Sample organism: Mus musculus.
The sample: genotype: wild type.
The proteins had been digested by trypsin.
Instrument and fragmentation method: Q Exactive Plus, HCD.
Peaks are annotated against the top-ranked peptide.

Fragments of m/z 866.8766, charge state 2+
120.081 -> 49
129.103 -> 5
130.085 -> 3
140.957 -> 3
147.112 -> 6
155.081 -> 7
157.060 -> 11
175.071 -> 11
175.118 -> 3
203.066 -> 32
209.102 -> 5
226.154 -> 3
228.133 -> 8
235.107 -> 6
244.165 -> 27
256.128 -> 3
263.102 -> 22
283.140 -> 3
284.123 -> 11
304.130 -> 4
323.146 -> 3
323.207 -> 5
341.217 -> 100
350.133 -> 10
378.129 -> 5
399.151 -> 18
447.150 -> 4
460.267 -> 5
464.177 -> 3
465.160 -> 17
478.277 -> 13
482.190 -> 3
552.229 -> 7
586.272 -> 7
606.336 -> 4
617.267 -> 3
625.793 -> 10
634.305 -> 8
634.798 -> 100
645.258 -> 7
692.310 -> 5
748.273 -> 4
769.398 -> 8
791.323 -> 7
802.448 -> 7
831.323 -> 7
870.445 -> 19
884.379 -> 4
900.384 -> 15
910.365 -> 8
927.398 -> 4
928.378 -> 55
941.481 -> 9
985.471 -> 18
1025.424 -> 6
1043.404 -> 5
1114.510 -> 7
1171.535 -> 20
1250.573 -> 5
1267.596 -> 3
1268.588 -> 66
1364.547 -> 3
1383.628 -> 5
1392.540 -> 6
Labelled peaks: y1 = 147.112; y2 = 244.165; y3 = 341.217; y4 = 478.277; y5 = 606.336; y6 = 769.398; y7 = 870.445; y8 = 985.471; y9 = 1114.510; y10 = 1171.535; y10++ = 586.272; y11 = 1268.588; y11++ = 634.798; y12++ = 692.310; b2 = 203.066; b3 = 350.133; b4 = 465.160; b7 = 748.273; b12 = 1392.540; y1-H2O = 129.103; y1-NH3 = 130.085; y2-H2O = 226.154; y3-H2O = 323.207; y4-H2O = 460.267; y11-H2O = 1250.573; y11-H2O++ = 625.793; b4-H2O = 447.150; a2 = 175.071; int PG = 155.081; int DF-CO = 235.107; int DF = 263.102; int PGQ[Deamidated] = 284.123; int DFD = 378.129; int DPGQ[Deamidated] = 399.151; imm(F) = 120.081
Proposed peptide: SDFDPGQ[Deamidated]DTYQHPPK - 99%
PTMs: deamidation on Q7
Chemical formula: C76H105N19O28
Mass error: +0.6 ppm
Bond coverage: 13 of 14
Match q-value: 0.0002
Protein match: Aconitate hydratase, mitochondrial (Aco2, Q99KI0)
Residues: 535-549